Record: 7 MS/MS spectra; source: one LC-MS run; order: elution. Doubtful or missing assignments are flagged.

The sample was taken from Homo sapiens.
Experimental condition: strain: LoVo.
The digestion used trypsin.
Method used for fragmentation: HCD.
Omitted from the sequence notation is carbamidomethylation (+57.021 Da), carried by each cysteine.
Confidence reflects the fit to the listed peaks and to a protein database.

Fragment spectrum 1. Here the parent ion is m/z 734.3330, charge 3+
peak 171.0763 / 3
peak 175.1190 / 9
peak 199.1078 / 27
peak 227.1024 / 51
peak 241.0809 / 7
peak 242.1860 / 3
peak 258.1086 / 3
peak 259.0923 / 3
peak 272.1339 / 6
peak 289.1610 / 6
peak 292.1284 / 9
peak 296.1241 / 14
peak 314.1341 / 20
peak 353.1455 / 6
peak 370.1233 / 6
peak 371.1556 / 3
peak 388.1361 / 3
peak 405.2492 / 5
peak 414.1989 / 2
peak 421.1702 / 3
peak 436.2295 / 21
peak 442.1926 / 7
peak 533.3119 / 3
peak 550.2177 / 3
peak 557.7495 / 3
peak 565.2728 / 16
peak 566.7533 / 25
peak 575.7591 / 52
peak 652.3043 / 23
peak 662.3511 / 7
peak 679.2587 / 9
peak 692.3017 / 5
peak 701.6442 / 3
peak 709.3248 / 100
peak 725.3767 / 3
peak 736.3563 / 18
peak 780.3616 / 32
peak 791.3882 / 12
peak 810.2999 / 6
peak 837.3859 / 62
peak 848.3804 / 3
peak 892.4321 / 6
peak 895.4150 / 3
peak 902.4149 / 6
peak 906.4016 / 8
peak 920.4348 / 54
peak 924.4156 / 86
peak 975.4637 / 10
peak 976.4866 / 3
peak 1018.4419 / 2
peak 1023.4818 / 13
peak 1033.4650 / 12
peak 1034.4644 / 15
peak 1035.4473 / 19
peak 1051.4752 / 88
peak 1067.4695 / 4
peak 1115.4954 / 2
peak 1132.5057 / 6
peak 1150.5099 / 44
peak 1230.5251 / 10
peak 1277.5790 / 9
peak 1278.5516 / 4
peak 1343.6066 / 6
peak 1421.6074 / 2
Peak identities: y1 +R 175.12, y2 +N 289.16, y3 +F 436.23, y4 +E 565.27, y5 +S 652.30, y6 +G 709.32, y7 +A 780.36, y8 +G 837.39, y9 +S 924.42, y11 +PE 1150.51, y11²⁺ 575.76, b2 +KI 242.19, b3 +Y 405.25, b4 +Q 533.31, b5 +E 662.35, b6 +E 791.39, b7 +E 920.43, b8 +M 1051.48, b10 +PE 1277.58, y2-NH3 272.13, y6-NH3 692.30, y9-H2O 906.40, y10-H2O 1035.45, y11-H2O 1132.51, y11-H2O²⁺ 566.75, b8-H2O 1033.47, a8 1023.48, int. PE-CO 199.11, int. PE 227.10, int. EE-H2O 241.08, int. QE 258.11, int. EE 259.09, int. YQ 292.13, int. PES-H2O 296.12, int. PES 314.13, int. EEE-H2O 370.12, int. PESG 371.16, int. EEE 388.14, int. YQE 421.17, int. PESGA 442.19, int. YQEE 550.22, b8-H2O 13C 1034.46
Top hit: KIYQEEEMPESGAGSEFNR - almost certain
Matched intensity: 89% | Precursor neutral mass: 2199.977 Da

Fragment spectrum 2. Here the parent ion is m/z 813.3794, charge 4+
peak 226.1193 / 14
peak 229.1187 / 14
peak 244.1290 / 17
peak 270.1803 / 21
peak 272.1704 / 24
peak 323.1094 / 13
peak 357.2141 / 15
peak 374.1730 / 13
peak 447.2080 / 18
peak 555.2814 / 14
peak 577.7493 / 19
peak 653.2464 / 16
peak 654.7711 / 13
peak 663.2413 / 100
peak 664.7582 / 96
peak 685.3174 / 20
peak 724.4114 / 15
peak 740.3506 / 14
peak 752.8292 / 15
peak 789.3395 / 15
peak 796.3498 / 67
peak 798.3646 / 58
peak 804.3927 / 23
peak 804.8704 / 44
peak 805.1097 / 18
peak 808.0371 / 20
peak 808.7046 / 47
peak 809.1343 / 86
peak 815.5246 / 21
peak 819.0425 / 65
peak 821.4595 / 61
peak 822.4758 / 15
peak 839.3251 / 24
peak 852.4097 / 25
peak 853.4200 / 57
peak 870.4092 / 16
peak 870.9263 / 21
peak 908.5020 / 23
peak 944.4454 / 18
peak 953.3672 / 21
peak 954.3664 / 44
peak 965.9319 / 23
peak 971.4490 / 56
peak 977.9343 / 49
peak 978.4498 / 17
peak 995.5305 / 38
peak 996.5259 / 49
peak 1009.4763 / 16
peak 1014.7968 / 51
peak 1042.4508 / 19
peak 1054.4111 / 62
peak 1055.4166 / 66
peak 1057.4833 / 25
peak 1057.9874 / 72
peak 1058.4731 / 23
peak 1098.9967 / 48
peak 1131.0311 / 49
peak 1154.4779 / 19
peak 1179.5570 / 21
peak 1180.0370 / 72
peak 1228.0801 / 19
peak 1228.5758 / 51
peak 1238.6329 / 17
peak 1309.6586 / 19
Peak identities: y6 724.41, y7 +P 821.46, y8 +S 908.50, y9 +S 995.53, y11 +DK 1238.63, y18²⁺ 971.45, y20²⁺ +GD 1057.48, y21²⁺ +F 1131.03, y22²⁺ +P 1179.56, y23²⁺ +P 1228.08, y23³⁺ 819.04, y28³⁺ 1014.80, b7 796.35, b8²⁺ +P 447.21, y15-NH3²⁺ 804.39, b20-H2O²⁺ 1055.42, prec-NH3⁴⁺ 809.13, y23²⁺ 13C 1228.58
Top hit: AHSEKDQPPFGDSDDSVEADKSSPGIHLER - highly likely
Matched intensity: 35% | Precursor neutral mass: 3249.488 Da

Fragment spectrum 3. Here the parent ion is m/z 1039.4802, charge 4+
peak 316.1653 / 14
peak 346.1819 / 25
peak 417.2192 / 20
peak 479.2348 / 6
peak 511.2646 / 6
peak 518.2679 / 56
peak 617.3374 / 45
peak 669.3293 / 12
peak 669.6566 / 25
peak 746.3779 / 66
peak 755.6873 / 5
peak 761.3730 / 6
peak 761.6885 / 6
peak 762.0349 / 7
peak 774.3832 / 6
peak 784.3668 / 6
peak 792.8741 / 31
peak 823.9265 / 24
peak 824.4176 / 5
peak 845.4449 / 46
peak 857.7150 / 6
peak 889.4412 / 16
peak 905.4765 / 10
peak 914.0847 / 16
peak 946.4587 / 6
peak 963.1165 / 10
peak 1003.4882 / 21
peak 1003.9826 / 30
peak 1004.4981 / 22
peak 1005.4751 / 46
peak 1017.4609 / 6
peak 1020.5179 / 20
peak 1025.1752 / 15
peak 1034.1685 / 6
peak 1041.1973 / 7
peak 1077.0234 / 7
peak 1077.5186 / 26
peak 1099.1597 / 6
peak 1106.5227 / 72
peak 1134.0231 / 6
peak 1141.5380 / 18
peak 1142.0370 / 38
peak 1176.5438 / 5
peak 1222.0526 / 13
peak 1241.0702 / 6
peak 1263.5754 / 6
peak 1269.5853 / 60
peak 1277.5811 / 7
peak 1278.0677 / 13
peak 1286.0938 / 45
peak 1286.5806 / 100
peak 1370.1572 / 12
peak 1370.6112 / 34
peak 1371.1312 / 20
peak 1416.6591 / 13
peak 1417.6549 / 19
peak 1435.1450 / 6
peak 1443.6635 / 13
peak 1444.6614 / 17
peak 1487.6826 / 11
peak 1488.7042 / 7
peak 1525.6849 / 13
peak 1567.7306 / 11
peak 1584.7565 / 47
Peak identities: y3 +GNR 346.18, y4 +A 417.22, y5 +T 518.27, y6 +V 617.34, y7 +E 746.38, y8 +V 845.44, y9 +C 1005.48, y10 +T 1106.52, y11 +Y 1269.59, y12 +F 1416.66, y13 +A 1487.68, y14 +P 1584.76, y14²⁺ 792.87, b9 1020.52, b14²⁺ 774.38, b15²⁺ +V 823.93, b16²⁺ +M 889.44, b17²⁺ +N 946.46, b18²⁺ +N 1003.49, b18³⁺ 669.33, b19²⁺ +F 1077.02, b20²⁺ +E 1141.54, b20³⁺ 761.37, b22²⁺ +CE 1286.09, b22³⁺ 857.72, b25²⁺ +PAF 1443.66, y14-NH3 1567.73, y14-NH3²⁺ 784.37, b13-NH3 1417.65, b22-NH3²⁺ 1277.58, b25-NH3²⁺ 1435.15, int. PAF 316.17, int. NQHV 479.23, b18²⁺ 13C 1003.98, b20²⁺ 13C 1142.04
Top hit: KGINQHVQN[+0.9840]GYHGIVMNNFECEPAFYTCVEVTAGNR - more likely than not; else KGIN[+0.9840]QHVQNGYHGIVMNNFECEPAFYTCVEVTAGNR - less likely; else KGINQHVQ[+0.9840]NGYHGIVMNNFECEPAFYTCVEVTAGNR - less likely
Precursor neutral mass: 4153.892 Da

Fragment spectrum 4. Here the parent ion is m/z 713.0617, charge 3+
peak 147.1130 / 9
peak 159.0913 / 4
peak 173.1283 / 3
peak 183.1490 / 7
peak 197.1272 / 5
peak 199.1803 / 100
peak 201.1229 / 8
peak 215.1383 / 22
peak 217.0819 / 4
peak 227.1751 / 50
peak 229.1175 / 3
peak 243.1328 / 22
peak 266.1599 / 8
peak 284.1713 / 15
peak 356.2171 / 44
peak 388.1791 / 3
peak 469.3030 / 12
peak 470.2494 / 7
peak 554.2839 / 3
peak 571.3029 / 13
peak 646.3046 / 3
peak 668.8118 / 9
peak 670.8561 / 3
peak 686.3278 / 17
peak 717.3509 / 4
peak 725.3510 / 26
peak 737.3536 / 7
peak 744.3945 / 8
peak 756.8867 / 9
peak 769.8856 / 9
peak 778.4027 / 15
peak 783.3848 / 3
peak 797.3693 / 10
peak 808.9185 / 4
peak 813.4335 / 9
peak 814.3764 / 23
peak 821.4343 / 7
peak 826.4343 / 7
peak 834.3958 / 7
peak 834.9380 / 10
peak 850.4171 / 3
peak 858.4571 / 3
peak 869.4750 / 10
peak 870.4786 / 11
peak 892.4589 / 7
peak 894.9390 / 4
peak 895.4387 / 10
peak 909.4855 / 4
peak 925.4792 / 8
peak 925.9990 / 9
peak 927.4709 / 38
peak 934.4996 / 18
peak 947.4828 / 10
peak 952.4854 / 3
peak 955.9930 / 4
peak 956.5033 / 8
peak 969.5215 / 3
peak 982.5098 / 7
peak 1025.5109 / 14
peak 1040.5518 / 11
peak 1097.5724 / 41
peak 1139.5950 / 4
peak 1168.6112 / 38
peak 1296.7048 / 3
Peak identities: y1 +K 147.11, y2 +H 284.17, y3 +W 470.25, y4 +T 571.30, y5 +D 686.33, y6 +Q 814.38, y7 +I 927.47, y8 +I 1040.55, y9 +G 1097.57, y10 +A 1168.61, y13²⁺ +SEK[+43.0058] 778.40, y14²⁺ +L 834.94, y16²⁺ +EI 955.99, b2 +LI 227.18, b3 +E 356.22, b4 +I 469.30, y2-H2O 266.16, y6-NH3 797.37, y13-NH3²⁺ 769.89, y14-NH3²⁺ 826.43, y16-NH3²⁺ 947.48, a2 199.18, int. LS-CO 173.13, int. LS 201.12, int. IE-CO 215.14, int. SE 217.08, int. IE 243.13, int. SEK[+43.0058] 388.18, imm. W 159.09, y16²⁺ 13C 956.50
Top hit: LIEILSEK[+43.0058]AGIIQDTWHK - highly likely
Matched intensity: 70% | Precursor neutral mass: 2136.163 Da

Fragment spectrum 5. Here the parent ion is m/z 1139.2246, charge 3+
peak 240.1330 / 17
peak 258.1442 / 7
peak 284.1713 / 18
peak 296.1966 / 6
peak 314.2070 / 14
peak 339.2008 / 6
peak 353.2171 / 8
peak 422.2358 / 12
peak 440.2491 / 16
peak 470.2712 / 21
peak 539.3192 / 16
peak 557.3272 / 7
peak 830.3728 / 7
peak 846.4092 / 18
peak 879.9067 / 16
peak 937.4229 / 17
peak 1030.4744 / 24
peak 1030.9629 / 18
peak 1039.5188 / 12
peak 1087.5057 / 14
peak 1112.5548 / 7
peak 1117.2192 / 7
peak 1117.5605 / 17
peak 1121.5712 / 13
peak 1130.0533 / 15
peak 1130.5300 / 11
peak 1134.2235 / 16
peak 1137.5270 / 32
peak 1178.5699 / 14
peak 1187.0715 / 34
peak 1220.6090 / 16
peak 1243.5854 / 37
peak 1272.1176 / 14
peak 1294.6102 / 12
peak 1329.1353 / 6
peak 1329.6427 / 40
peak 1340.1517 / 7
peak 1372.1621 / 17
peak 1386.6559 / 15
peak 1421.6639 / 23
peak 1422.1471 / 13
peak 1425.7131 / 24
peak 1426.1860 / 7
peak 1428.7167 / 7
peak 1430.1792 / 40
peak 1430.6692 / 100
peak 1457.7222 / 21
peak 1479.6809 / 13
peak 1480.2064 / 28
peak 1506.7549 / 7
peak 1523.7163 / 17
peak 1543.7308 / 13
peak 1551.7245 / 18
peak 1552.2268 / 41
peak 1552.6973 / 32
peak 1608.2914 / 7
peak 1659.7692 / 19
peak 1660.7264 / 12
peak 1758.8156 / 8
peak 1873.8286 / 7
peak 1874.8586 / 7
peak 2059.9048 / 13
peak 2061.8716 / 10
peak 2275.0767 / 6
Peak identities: y2 +HK 284.17, y4 +SV 470.27, y7 +NFD 846.41, y10 +PYH 1243.59, y14 1659.77, y14²⁺ 830.37, y15 +V 1758.82, y15²⁺ 879.91, y16 +D 1873.83, y16²⁺ 937.42, y17 +W 2059.90, y17²⁺ 1030.47, y19²⁺ +TL 1137.53, y20²⁺ +V 1187.07, y22²⁺ +GI 1272.12, y23²⁺ +N 1329.14, y24²⁺ +D 1386.66, y25²⁺ +S 1430.18, y26²⁺ +V 1479.68, y28²⁺ +GS 1551.72, y29²⁺ +L 1608.29, b3 +SLL 314.21, b6 +GSV 557.33, y20-NH3²⁺ 1178.57, y25-NH3²⁺ 1421.66, b3-H2O 296.20, b4-H2O 353.22, b5-H2O 440.25, b6-H2O 539.32, int. LGS-H2O 240.13, int. LGS 258.14, y25²⁺ 13C 1430.67, y28²⁺ 13C 1552.23
Top hit: SLLGSVSDNGIVTLWDVNSQSPYHNFDSVHK - almost certain
Matched intensity: 60% | Precursor neutral mass: 3414.652 Da

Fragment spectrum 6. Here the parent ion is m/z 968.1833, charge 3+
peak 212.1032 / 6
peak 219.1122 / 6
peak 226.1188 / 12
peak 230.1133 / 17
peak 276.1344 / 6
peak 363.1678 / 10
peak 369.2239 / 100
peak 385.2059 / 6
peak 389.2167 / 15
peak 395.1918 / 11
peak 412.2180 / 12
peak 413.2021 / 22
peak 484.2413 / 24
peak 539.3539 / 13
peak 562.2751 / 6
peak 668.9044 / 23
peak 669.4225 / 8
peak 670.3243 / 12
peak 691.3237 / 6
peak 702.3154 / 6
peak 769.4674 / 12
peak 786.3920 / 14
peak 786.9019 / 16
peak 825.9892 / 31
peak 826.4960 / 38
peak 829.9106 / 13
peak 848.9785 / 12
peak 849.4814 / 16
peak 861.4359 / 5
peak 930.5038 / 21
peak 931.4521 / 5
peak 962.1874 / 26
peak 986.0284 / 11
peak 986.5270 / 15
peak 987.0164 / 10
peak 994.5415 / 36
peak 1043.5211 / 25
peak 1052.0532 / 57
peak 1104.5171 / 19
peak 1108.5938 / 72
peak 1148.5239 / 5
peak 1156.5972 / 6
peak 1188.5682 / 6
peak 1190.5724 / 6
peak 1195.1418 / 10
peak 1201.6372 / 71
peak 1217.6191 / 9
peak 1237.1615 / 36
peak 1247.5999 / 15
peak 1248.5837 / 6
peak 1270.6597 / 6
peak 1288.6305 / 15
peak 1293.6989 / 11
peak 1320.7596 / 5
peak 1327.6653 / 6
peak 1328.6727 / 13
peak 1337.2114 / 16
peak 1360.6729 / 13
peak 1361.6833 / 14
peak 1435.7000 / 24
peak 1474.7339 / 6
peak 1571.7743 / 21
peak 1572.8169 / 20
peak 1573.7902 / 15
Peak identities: y12²⁺ 668.90, y15²⁺ +CSL 848.98, y16²⁺ +Y 930.50, y17²⁺ +Q 994.54, y18²⁺ +D 1052.05, y19²⁺ +L 1108.59, y20²⁺ +W 1201.64, y21²⁺ +A 1237.16, y22²⁺ +L 1293.70, y23²⁺ +S 1337.21, b2 +QT 230.11, b9 1043.52, y17-NH3²⁺ 986.03, b2-H2O 212.10, b4-H2O 412.22, b4-NH3 413.20, b5-NH3 484.24, b6-NH3 670.32, b10-H2O 1188.57, y15²⁺ 13C 849.48, y17-NH3²⁺ 13C 986.53
Top hit: QTSLAWLDQYCSLPALRPTVLNSLR - highly likely
Matched intensity: 46% | Precursor neutral mass: 2901.528 Da

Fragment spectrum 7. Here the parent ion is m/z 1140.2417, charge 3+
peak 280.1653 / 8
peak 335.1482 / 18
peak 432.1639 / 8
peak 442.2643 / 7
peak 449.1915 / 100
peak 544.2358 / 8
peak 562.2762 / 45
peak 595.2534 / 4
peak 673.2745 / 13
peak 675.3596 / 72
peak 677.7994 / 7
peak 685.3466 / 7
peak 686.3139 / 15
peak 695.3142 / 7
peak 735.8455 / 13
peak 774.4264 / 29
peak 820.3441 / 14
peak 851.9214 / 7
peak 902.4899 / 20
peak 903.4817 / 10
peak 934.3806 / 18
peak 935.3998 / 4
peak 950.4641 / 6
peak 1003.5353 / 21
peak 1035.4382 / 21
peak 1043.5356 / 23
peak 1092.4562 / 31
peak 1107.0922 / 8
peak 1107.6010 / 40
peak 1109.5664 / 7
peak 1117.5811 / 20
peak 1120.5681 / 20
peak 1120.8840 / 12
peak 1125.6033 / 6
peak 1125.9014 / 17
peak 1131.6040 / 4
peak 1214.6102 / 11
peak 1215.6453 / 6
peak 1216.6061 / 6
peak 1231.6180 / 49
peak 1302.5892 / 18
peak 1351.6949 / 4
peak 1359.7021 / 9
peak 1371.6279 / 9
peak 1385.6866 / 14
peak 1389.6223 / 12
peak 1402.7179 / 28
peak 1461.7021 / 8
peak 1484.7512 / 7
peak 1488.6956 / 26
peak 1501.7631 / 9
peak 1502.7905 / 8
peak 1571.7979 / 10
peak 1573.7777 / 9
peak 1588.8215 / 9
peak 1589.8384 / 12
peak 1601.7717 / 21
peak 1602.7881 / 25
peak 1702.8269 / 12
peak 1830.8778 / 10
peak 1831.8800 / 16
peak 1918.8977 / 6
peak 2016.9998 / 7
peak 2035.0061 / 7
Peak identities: y2 +CR 335.15, y3 +N 449.19, y4 +I 562.28, y5 +L 675.36, y6 +V 774.43, y7 +Q 902.49, y8 +T 1003.54, y9 +N 1117.58, y10 +N 1231.62, y11 +K[+43.0058] 1402.72, y13 +SV 1588.82, b4 544.24, b5 +E 673.27, b6 +F 820.34, b7 +N 934.38, b8 +T 1035.44, b9 +G 1092.46, b10²⁺ +P 595.25, b11 +L 1302.59, b12 +S 1389.62, b12²⁺ 695.31, b13 +V 1488.70, b14 +L 1601.77, b15 +T 1702.83, b15²⁺ 851.92, b16 +Q 1830.88, b18 +SV 2017.00, y3-NH3 432.16, y10-NH3 1214.61, y11-NH3 1385.69, y12-NH3 1484.75, y13-NH3 1571.80, y19-NH3²⁺ 1107.09, b12-H2O 1371.63, b12-H2O²⁺ 686.31, b13-H2O²⁺ 735.85, b17-H2O²⁺ 950.46, a14 1573.78, int. VLTQ 442.26, y13 13C 1589.84, b14 13C 1602.79, b16 13C 1831.88
Top hit: REEEEFNTGPLSVLTQSVK[+43.0058]NNTQVLINCR - almost certain
Matched intensity: 78% | Precursor neutral mass: 3417.703 Da